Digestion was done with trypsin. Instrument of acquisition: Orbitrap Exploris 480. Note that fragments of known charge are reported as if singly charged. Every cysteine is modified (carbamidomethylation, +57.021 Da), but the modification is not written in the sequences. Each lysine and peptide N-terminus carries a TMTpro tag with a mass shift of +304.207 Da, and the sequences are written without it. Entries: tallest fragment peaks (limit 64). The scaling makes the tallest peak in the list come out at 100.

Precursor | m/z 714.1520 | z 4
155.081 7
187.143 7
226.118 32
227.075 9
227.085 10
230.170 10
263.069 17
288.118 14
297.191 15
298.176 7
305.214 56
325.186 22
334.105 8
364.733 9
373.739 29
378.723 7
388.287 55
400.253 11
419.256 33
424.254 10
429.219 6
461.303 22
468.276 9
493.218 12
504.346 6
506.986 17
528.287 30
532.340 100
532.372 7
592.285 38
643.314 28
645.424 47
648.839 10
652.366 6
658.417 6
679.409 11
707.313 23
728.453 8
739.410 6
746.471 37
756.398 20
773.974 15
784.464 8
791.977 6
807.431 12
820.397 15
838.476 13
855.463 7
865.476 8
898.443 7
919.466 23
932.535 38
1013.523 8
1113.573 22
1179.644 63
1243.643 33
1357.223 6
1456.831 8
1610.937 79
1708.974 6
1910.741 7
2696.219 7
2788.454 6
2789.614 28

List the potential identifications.
NIITADM(+15.99)VKPGAVVIDVGM(+15.99)NR
Estimated confidence: very high, 99%

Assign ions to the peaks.
155.08 int. PG, 226.12 int. PGA, 263.07 int. DM(+15.99), 288.12 int. TAD, 305.21 intact tag, 325.19 int. PGAV, 334.11 int. ADM(+15.99), 419.26 b1, 424.25 int. PGAVV, 429.22 y4-CH4SO, 493.22 y4, 504.35 a2, 528.29 y5-CH4SO, 532.34 b2, 532.37 int. VK, 592.29 y5, 643.31 y6-CH4SO, 645.42 b3, 658.42 int. KPGA, 679.41 int. M(+15.99)VK, 707.31 y6, 746.47 b4, 756.40 y7-CH4SO, 820.40 y7, 838.48 y13^2, 855.46 y8-CH4SO, 919.47 y8, 932.54 b6, 1179.64 y12-CH4SO, 1243.64 y12, 1610.94 b9

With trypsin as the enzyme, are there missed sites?
No missed cleavages.

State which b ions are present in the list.
b1, b2, b3, b4, b6 and b9.

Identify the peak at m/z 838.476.
The signal at m/z 838.476 is annotated y13^2: the last 13 residues (KPGAVVIDVGMNR), charge 2+.

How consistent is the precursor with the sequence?
The theoretical value, m/z 714.1510, yields a relative error of +1.4 ppm.